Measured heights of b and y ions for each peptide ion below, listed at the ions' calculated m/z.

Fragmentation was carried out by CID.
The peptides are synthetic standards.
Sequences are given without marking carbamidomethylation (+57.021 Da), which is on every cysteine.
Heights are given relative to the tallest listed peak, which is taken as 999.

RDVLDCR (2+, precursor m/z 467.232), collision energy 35
```
175.119 (11) = y1
272.135 (23) = b2
282.134 (1) = y4^2+
300.161 (6) = b5^2+
335.150 (974) = y2
371.204 (7) = b3
380.176 (1) = b6^2+
389.182 (1) = y6^2+
450.177 (9) = y3
484.288 (18) = b4
563.261 (5) = y4
599.315 (999) = b5
662.329 (26) = y5
759.345 (15) = b6
777.356 (20) = y6
```

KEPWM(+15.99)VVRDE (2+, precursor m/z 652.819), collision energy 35
```
258.145 (73) = b2
263.087 (34) = y2
309.166 (5) = y5^2+
355.198 (34) = b3
394.194 (9) = b6^2+
419.188 (204) = y3
475.724 (70) = y7^2+
518.257 (159) = y4
521.779 (115) = b8^2+
524.250 (927) = y8^2+
541.277 (101) = b4
579.292 (999) = b9^2+
588.771 (119) = y9^2+
617.325 (205) = y5
688.312 (56) = b5
764.361 (144) = y6
787.381 (43) = b6
886.449 (71) = b7
950.440 (53) = y7
1042.550 (28) = b8
1047.493 (980) = y8
1157.577 (62) = b9
1176.535 (253) = y9
```

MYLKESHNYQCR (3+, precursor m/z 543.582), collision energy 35
```
175.119 (15) = y1
232.108 (29) = y3^2+
295.111 (162) = b2
333.170 (5) = b5^2+
335.150 (27) = y2
370.661 (37) = y5^2+
408.195 (90) = b3
445.215 (124) = b7^2+
463.208 (94) = y3
482.706 (351) = y7^2+
502.237 (178) = b8^2+
536.290 (30) = b4
547.228 (10) = y8^2+
583.769 (44) = b9^2+
611.275 (272) = y9^2+
626.271 (176) = y4
665.333 (119) = b5
667.817 (999) = y10^2+
727.813 (16) = b11^2+
740.314 (239) = y5
749.349 (608) = y11^2+
752.365 (16) = b6
877.373 (4) = y6
889.424 (46) = b7
964.405 (32) = y7
1003.467 (3) = b8
1093.448 (23) = y8
```

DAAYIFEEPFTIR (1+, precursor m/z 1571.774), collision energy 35
```
534.256 (4) = b5
536.319 (4) = y4
633.372 (296) = y5
681.324 (6) = b6
762.414 (137) = y6
810.367 (8) = b7
891.457 (14) = y7
939.409 (18) = b8
1036.462 (2) = b9
1038.526 (20) = y8
1151.609 (30) = y9
1183.531 (3) = b10
1284.578 (5) = b11
1314.673 (30) = y10
1385.710 (50) = y11
1397.662 (3) = b12
1456.747 (999) = y12
```

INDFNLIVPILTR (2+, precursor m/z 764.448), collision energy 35
```
228.134 (7) = b2
276.167 (15) = y2
343.161 (39) = b3
349.732 (2) = y6^2+
389.251 (43) = y3
406.274 (1) = y7^2+
490.230 (48) = b4
502.335 (9) = y4
519.837 (1) = y9^2+
593.371 (1) = y10^2+
599.388 (999) = y5
604.273 (88) = b5
650.885 (3) = y11^2+
698.456 (695) = y6
707.906 (3) = y12^2+
717.357 (199) = b6
811.540 (608) = y7
830.441 (164) = b7
924.624 (151) = y8
929.509 (250) = b8
1026.562 (5) = b9
1038.667 (164) = y9
1139.646 (34) = b10
1185.735 (39) = y10
1252.730 (20) = b11
1300.762 (49) = y11
1353.778 (9) = b12
1414.805 (2) = y12
```

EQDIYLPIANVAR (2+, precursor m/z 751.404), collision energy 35
```
246.156 (25) = y2
258.108 (21) = b2
322.198 (9) = y6^2+
345.224 (32) = y3
373.135 (14) = b3
427.266 (68) = y8^2+
459.267 (86) = y4
486.219 (74) = b4
530.305 (204) = y5
565.340 (11) = y10^2+
622.854 (75) = y11^2+
643.389 (57) = y6
649.283 (119) = b5
740.441 (999) = y7
762.367 (110) = b6
853.525 (418) = y8
859.420 (23) = b7
972.504 (30) = b8
1016.589 (526) = y9
1043.541 (35) = b9
1129.673 (40) = y10
1157.584 (8) = b10
1244.700 (59) = y11
1256.652 (20) = b11
1327.689 (44) = b12
1372.758 (2) = y12
```

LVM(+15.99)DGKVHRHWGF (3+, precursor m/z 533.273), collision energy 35
```
166.086 (23) = y1
213.160 (84) = b2
223.108 (6) = y2
351.677 (6) = y5^2+
360.195 (22) = b3
380.207 (3) = b7^2+
409.187 (29) = y3
420.207 (33) = y6^2+
448.737 (13) = b8^2+
469.741 (41) = y7^2+
475.222 (35) = b4
533.788 (1) = y8^2+
546.246 (11) = y4
562.299 (185) = y9^2+
595.317 (60) = b10^2+
619.812 (161) = y10^2+
660.339 (20) = b6
688.356 (29) = b11^2+
693.330 (999) = y11^2+
702.347 (33) = y5
716.867 (38) = b12^2+
742.864 (211) = y12^2+
759.407 (6) = b7
839.406 (17) = y6
896.466 (3) = b8
938.474 (8) = y7
1123.591 (1) = y9
1189.626 (1) = b10
```

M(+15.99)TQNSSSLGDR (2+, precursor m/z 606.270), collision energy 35
```
175.119 (64) = y1
249.090 (320) = b2
274.145 (45) = y5^2+
290.146 (154) = y2
347.167 (999) = y3
361.177 (26) = y7^2+
377.149 (247) = b3
418.199 (31) = y8^2+
460.251 (508) = y4
482.228 (234) = y9^2+
491.192 (380) = b4
532.752 (173) = y10^2+
547.283 (610) = y5
578.224 (458) = b5
634.315 (650) = y6
665.256 (82) = b6
721.348 (806) = y7
752.288 (63) = b7
835.390 (955) = y8
865.372 (176) = b8
922.393 (98) = b9
963.449 (626) = y9
1037.420 (206) = b10
1064.497 (277) = y10
```

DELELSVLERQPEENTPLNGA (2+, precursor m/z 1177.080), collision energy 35
```
358.161 (4) = b3
374.203 (3) = y4
471.256 (243) = y5
487.203 (15) = b4
572.304 (76) = y6
600.288 (20) = b5
663.326 (1) = y12^2+
686.347 (41) = y7
687.320 (26) = b6
705.367 (3) = b12^2+
784.389 (6) = y14^2+
786.388 (26) = b7
815.389 (37) = y8
834.410 (7) = b14^2+
877.439 (19) = y16^2+
891.431 (12) = b15^2+
899.472 (38) = b8
941.955 (45) = b16^2+
944.432 (15) = y9
990.481 (24) = b17^2+
998.503 (20) = y18^2+
1028.515 (45) = b9
1041.485 (597) = y10
1047.023 (123) = b18^2+
1055.045 (15) = y19^2+
1119.566 (41) = y20^2+
1132.556 (102) = b20^2+
1169.543 (3) = y11
1184.616 (211) = b10
1312.674 (999) = b11
1325.644 (161) = y12
1409.727 (26) = b12
1454.687 (120) = y13
1538.770 (146) = b13
1567.771 (123) = y14
1666.839 (29) = y15
1667.812 (175) = b14
1753.871 (37) = y16
1781.855 (158) = b15
1866.956 (11) = y17
1882.903 (457) = b16
1979.956 (2) = b17
```

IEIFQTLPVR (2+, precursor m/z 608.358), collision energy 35
```
175.119 (21) = y1
243.134 (325) = b2
274.187 (9) = y2
293.190 (1) = y5^2+
356.218 (174) = b3
357.219 (32) = y6^2+
371.240 (999) = y3
430.753 (8) = y7^2+
484.324 (319) = y4
487.295 (146) = y8^2+
503.286 (100) = b4
551.816 (14) = y9^2+
585.372 (429) = y5
631.345 (124) = b5
713.430 (343) = y6
732.393 (161) = b6
845.477 (386) = b7
860.499 (504) = y7
942.529 (6) = b8
973.583 (484) = y8
1041.598 (33) = b9
1102.625 (19) = y9
```

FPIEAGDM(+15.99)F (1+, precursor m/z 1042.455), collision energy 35
```
313.122 (10) = y2
358.213 (32) = b3
428.149 (74) = y3
485.170 (57) = y4
487.255 (225) = b4
556.207 (279) = y5
558.292 (308) = b5
615.314 (104) = b6
685.250 (291) = y6
730.341 (999) = b7
798.334 (89) = y7
877.376 (800) = b8
895.387 (239) = y8
```

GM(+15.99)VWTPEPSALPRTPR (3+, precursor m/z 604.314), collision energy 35
```
175.119 (1) = y1
187.113 (2) = y3^2+
205.064 (80) = b2
265.164 (1) = y4^2+
272.172 (3) = y2
304.133 (121) = b3
313.690 (4) = y5^2+
370.232 (4) = y6^2+
373.219 (3) = y3
449.267 (4) = y8^2+
490.212 (120) = b4
497.793 (189) = y9^2+
529.320 (6) = y4
562.315 (19) = y10^2+
591.260 (201) = b5
610.841 (274) = y11^2+
626.373 (9) = y5
661.365 (701) = y12^2+
688.312 (6) = b6
719.861 (2) = b13^2+
739.457 (4) = y6
754.404 (999) = y13^2+
770.385 (1) = b14^2+
803.939 (539) = y14^2+
817.355 (7) = b7
818.911 (4) = b15^2+
877.456 (3) = y15^2+
897.526 (1) = y8
914.408 (1) = b8
994.579 (99) = y9
1001.440 (1) = b9
1185.561 (1) = b11
```